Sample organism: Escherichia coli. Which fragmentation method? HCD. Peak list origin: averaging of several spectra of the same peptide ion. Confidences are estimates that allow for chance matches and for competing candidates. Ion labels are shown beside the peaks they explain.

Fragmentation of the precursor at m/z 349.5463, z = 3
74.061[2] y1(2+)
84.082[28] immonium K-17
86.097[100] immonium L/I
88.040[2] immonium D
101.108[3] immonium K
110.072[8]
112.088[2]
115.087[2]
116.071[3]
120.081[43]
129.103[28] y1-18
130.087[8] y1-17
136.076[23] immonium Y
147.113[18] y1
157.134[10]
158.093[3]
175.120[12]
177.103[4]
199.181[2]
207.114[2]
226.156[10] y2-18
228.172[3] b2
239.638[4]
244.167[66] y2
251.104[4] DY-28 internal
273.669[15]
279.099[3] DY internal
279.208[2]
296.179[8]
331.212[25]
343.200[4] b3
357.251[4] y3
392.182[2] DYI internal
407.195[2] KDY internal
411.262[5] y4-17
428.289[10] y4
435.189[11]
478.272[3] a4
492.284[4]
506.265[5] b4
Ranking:
1) VKDYIAIPK | near certain, 99%
Modified residues: none | Bond coverage: 7 of 8 | Protein: Bifunctional (p)ppGpp synthase/hydrolase SpoT (spoT, P0AG24) | Position in protein: 291-299 | Species: Escherichia coli